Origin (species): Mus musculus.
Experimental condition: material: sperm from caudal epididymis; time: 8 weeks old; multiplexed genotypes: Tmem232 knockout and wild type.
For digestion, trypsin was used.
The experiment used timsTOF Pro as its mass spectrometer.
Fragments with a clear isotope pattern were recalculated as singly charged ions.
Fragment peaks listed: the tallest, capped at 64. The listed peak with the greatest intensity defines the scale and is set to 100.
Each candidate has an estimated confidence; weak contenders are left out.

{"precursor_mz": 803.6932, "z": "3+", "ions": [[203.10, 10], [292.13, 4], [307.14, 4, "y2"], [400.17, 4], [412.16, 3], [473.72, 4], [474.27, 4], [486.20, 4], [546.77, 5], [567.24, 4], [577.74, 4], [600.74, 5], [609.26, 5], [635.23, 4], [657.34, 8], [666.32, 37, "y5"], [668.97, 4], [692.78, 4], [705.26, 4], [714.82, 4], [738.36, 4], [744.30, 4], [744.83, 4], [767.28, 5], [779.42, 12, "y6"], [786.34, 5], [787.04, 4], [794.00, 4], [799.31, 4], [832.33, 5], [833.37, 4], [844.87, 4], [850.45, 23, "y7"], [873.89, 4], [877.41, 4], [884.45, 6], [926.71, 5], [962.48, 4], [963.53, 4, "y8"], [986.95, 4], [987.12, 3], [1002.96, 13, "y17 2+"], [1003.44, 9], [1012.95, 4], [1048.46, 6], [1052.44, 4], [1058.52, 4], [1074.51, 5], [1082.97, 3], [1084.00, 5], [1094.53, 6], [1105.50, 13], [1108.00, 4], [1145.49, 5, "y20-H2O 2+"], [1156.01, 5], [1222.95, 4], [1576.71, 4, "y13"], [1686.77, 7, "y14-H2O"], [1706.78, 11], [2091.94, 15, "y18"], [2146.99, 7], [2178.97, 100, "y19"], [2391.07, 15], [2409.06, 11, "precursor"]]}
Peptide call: TESSGGWQNHDC[+57.0215]SIALPYVC[+57.0215]K
Conf.: very likely, 90%
PTMs: carbamidomethylation on C12 and carbamidomethylation on C20; Formula: C102H153N29O35S2; Theoretical neutral mass: 2408.0525 Da; Precursor mass error: +2.2 ppm; Explained intensity: 47%; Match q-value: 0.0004; Source protein: C-type mannose receptor 2 (Mrc2, Q64449); Protein positions: 339-359; Organism: Mus musculus; Neutral mass: 2408.058 Da